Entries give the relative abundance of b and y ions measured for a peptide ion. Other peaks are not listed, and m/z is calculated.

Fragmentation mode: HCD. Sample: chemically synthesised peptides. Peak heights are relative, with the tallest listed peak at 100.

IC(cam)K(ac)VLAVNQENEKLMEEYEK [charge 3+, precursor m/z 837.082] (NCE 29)
147.113(13) y1
274.122(37) b2
276.155(14) y2
439.219(19) y3
444.228(80) b3
543.296(32) b4
568.261(17) y4
656.380(5) b5
656.808(2) y10 2+
697.304(13) y5
721.329(4) y11 2+
727.417(5) b6
828.344(19) y6
842.380(38) y13 2+
891.914(38) y14 2+
927.433(64) y15 2+
941.428(21) y7
983.975(100) y16 2+
1033.509(61) y17 2+
1069.523(12) y8
1118.562(41) y18 2+
1198.566(13) y9
1312.609(14) y10
1441.651(12) y11
1569.710(4) y12
1683.753(9) y13
1782.821(4) y14

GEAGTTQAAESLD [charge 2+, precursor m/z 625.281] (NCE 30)
134.045(62) y1
187.071(69) b2
247.129(100) y2
258.108(33) b3
334.161(32) y3
416.178(26) b5
463.203(13) y4
534.241(14) y5
605.278(20) y6
645.284(23) b7
716.321(45) b8
787.358(35) b9
916.401(28) b10
1003.433(57) b11

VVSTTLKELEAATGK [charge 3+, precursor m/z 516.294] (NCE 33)
147.113(12) y1
199.144(50) b2
204.134(31) y2
286.176(3) b3
305.182(29) y3
376.219(12) y4
447.256(17) y5
473.764(11) y9 2+
530.306(7) y10 2+
576.299(10) y6
580.830(15) y11 2+
631.354(12) y12 2+
674.870(100) y13 2+
689.383(11) y7
724.404(23) y14 2+
818.425(20) y8
946.520(17) y9
1059.604(6) y10
1160.652(3) y11

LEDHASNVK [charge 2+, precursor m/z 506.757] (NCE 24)
147.113(31) y1
243.134(45) b2
328.180(8) y6 2+
385.693(100) y7 2+
450.215(58) y8 2+
495.220(12) b4
518.293(34) y5
566.257(8) b5
655.352(13) y6
767.332(13) b7
770.379(88) y7
866.400(55) b8
899.422(24) y8

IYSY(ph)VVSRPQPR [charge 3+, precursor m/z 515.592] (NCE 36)
175.119(4) y1
272.172(10) y2
277.155(3) b2
327.196(3) y5 2+
370.712(13) y6 2+
420.246(12) y7 2+
469.780(14) y8 2+
497.283(21) y4
591.295(9) y9 2+
634.811(100) y10 2+
653.384(2) y5
716.343(63) y11 2+
740.416(3) y6
839.485(1) y7

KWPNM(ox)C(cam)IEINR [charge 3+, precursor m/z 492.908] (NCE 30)
175.119(17) y1
263.642(1) b4 2+
289.162(10) y2
315.182(9) b2
337.160(19) b5 2+
402.246(29) y3
412.234(1) b3
417.175(4) b6 2+
526.277(18) b4
531.289(100) y4
581.771(9) y9 2+
644.373(26) y5
804.403(21) y6
833.343(6) b6
951.439(1) y7

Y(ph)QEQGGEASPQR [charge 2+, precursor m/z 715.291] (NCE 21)
175.119(10) y1
303.178(2) y2
372.096(71) b2
400.230(100) y3
487.262(58) y4
501.138(22) b3
529.747(7) y10 2+
558.299(31) y5
593.776(5) y11 2+
629.197(30) b4
686.218(12) b5
687.342(10) y6
743.240(7) b6
744.363(18) y7
801.385(67) y8
872.282(19) b7
929.444(35) y9
943.319(30) b8
1030.351(39) b9
1058.486(45) y10
1255.463(6) b11

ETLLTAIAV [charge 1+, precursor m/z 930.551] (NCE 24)
302.207(2) y3
344.182(8) b3
373.245(1) y4
457.266(11) b4
474.292(9) y5
558.313(16) b5
629.350(100) b6
742.435(90) b7
813.472(53) b8

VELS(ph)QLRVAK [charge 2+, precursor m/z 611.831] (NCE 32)
147.113(45) y1
218.150(21) y2
229.118(100) b2
317.218(14) y3
473.319(18) y4
586.404(26) y5
714.462(20) y6
881.460(24) y7
906.444(8) b7
1005.513(10) b8

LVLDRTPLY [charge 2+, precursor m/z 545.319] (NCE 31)
182.081(22) y1
213.160(41) b2
295.165(1) y2
326.244(1) b3
349.713(3) b6 2+
392.218(5) y3
398.240(3) b7 2+
439.243(2) y7 2+
597.372(2) b5
649.367(5) y5
698.420(8) b6
764.394(17) y6
795.472(3) b7
877.478(100) y7
908.556(13) b8
976.546(8) y8

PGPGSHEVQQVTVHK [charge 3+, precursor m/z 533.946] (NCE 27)
147.113(11) y1
155.081(26) b2
267.127(3) b6 2+
284.172(12) y2
331.648(32) b7 2+
356.211(3) y6 2+
381.182(20) b8 2+
420.240(3) y7 2+
445.212(29) b9 2+
469.775(7) y8 2+
484.288(19) y4
509.241(29) b10 2+
533.247(33) b6
558.775(8) b11 2+
583.356(19) y5
602.825(3) y10 2+
646.341(2) y11 2+
662.289(11) b7
711.415(23) y6
723.378(88) y13 2+
727.363(10) b14 2+
751.889(100) y14 2+
761.358(12) b8
839.473(18) y7
889.416(9) b9
938.542(10) y8
1316.659(2) b13

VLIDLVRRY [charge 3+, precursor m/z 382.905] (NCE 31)
182.081(2) y1
213.160(6) b2
338.182(2) y2
353.722(45) y5 2+
411.235(13) y6 2+
467.777(100) y7 2+
524.319(93) y8 2+
821.463(1) y6

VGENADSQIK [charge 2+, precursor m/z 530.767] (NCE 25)
147.113(27) y1
157.097(38) b2
260.197(13) y2
286.140(28) b3
388.201(6) y7 2+
388.255(4) y3
400.183(14) b4
452.722(20) y8 2+
471.220(10) b5
475.287(30) y4
481.233(15) y9 2+
586.247(7) b6
590.314(72) y5
661.352(48) y6
775.394(77) y7
801.337(3) b8
904.437(30) y8
914.421(6) b9
961.458(100) y9